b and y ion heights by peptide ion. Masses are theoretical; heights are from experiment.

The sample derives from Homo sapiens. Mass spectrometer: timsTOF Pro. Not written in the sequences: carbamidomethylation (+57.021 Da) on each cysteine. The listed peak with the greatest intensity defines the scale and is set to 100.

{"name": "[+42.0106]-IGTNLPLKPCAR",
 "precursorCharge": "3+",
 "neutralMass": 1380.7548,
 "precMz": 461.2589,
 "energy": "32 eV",
 "peak_mz": [213.123, 541.298, 613.837, 638.351, 744.419, 841.471],
 "i": [58, 93, 100, 81, 73, 42],
 "ion": ["b2", "b5", "y11 2+", "b6", "y6", "y7"]}

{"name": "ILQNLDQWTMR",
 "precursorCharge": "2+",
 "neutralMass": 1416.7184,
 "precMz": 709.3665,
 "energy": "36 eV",
 "peak_mz": [227.175, 355.234, 407.207, 593.286, 697.388, 721.345, 836.372, 949.456, 1063.499, 1191.557],
 "i": [25, 65, 51, 76, 47, 100, 43, 44, 59, 42],
 "ion": ["b2", "b3", "y3", "y4", "b6", "y5", "y6", "y7", "y8", "y9"]}

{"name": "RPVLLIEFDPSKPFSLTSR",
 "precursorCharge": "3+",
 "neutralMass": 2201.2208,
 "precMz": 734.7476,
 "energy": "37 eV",
 "peak_mz": [466.314, 468.269, 560.311, 579.398, 617.825, 691.359, 692.482, 710.383, 807.436, 821.524, 920.522, 925.507, 935.531, 968.593, 1022.563, 1023.567, 1083.620, 1234.643],
 "i": [62, 94, 100, 70, 72, 77, 70, 27, 70, 66, 7, 76, 18, 88, 63, 55, 9, 43],
 "ion": ["b4", "y8 2+", "y10 2+", "b5", "y11 2+", "y12 2+", "b6", "y6", "y7", "b7", "b16 2+", "y16 2+", "y8", "b8", "y9", "y18 2+", "b9", "y11"]}

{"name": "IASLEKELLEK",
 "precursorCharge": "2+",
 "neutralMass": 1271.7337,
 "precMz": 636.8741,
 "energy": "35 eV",
 "peak_mz": [272.160, 276.155, 502.324, 514.287, 631.366, 759.461, 771.425, 884.509, 888.504, 997.593, 1001.588, 1088.620, 1126.635, 1159.657],
 "i": [95, 100, 57, 56, 52, 68, 22, 36, 61, 42, 60, 68, 53, 48],
 "ion": ["b3", "y2", "y4", "b5", "y5", "y6", "b7", "b8", "y7", "b9", "y8", "y9", "b10", "y10"]}

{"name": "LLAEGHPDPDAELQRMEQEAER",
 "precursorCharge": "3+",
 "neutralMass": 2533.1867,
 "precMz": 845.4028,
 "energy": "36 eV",
 "peak_mz": [227.175, 621.336, 745.357, 851.397, 908.910, 957.437, 1025.966, 1045.495, 1154.517, 1180.545],
 "i": [86, 47, 79, 80, 60, 100, 68, 55, 81, 75],
 "ion": ["b2", "b6", "y12 2+", "y14 2+", "y15 2+", "y16 2+", "y17 2+", "b10", "y20 2+", "b21 2+"]}

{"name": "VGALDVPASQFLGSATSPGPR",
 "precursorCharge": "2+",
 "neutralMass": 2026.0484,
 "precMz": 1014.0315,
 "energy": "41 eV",
 "peak_mz": [272.172, 426.246, 456.245, 513.278, 555.314, 652.366, 685.363, 723.404, 772.395, 829.416, 942.500, 1413.737, 1472.749],
 "i": [67, 60, 15, 79, 96, 65, 100, 64, 82, 67, 17, 27, 58],
 "ion": ["y2", "y4", "b5", "y5", "b6", "b7", "y7", "b8", "y8", "y9", "y10", "b15", "y15"]}

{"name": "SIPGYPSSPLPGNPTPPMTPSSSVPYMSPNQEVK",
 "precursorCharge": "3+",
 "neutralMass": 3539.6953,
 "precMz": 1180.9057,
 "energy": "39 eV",
 "peak_mz": [518.261, 596.787, 646.321, 714.378, 789.378, 801.410, 932.451, 999.515, 1038.492, 1192.567, 1271.601, 1465.699, 1465.732, 1512.228, 1649.784],
 "i": [70, 98, 96, 58, 35, 93, 37, 95, 83, 97, 50, 100, 48, 42, 46],
 "ion": ["b5", "y10 2+", "y11 2+", "y6", "b8", "y7", "y8", "b10", "y19 2+", "y10", "y24 2+", "y13", "b15", "y29 2+", "y15"]}

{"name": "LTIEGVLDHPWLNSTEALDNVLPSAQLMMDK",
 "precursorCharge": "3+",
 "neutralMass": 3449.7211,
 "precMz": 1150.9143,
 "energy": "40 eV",
 "peak_mz": [393.180, 524.221, 613.356, 637.305, 765.363, 787.899, 788.412, 823.418, 841.467, 903.457, 938.976, 981.979, 995.518, 1020.485, 1053.031, 1110.053, 1133.569, 1159.587, 1216.129, 1237.109, 1343.690, 1461.708],
 "i": [27, 59, 42, 25, 41, 78, 66, 55, 23, 55, 65, 84, 76, 52, 77, 100, 32, 67, 57, 66, 54, 40],
 "ion": ["y3", "y4", "b6", "y5", "y6", "y14 2+", "b14 2+", "y15 2+", "b8", "b16 2+", "b17 2+", "y18 2+", "b18 2+", "y9", "b19 2+", "b20 2+", "y10", "b21 2+", "b22 2+", "y22 2+", "b25 2+", "y13"]}

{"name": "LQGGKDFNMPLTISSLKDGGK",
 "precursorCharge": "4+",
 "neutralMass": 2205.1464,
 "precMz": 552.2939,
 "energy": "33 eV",
 "peak_mz": [376.183, 452.759, 504.278, 599.315, 746.383, 791.426, 860.426, 904.510, 1005.557, 1215.694],
 "i": [65, 70, 57, 79, 100, 63, 80, 58, 65, 9],
 "ion": ["y4", "y9 2+", "y5", "b6", "b7", "y8", "b8", "y9", "y10", "y12"]}